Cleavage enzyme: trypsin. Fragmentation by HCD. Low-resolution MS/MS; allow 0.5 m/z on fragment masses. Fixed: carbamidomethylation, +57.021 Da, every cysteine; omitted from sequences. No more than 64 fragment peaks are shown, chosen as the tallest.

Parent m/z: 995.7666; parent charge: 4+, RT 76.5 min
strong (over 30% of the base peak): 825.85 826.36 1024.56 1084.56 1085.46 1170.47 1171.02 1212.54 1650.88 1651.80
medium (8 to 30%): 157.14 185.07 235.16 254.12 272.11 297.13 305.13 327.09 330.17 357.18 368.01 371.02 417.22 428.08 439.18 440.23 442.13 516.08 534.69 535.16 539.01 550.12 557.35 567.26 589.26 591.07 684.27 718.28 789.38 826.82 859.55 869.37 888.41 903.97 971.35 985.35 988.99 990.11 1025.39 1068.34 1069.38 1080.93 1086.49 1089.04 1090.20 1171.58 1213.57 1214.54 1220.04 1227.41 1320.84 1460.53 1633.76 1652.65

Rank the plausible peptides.
AISNNEADAVTLDGGLVYEAGLK[Formyl]PNNLKPVVAEFHGTK
Confidence in the match: strong

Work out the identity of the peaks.
157.14 → a2+
185.07 → b2+
254.12 → b3-H2O+
272.11 → b3+
305.13 → y3+
442.13 → y4+
589.26 → y5+
718.28 → y6+
789.38 → y7+
825.85 → y15++
869.37 → b9-NH3+
888.41 → y8+
903.97 → y16++
985.35 → b10+
988.99 → y18++
1024.56 → y19++
1084.56 → y10+
1085.46 → y10+ isotope
1089.04 → y20++
1171.02 → y21++
1212.54 → y11+
1213.57 → y11+ isotope
1220.04 → y22++
1633.76 → y15-NH3+
1650.88 → y15+

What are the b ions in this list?
b2, b3 and b10.

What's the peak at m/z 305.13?
Identity of m/z 305.13: y3+ - the last 3 residues (GTK), charge 1+.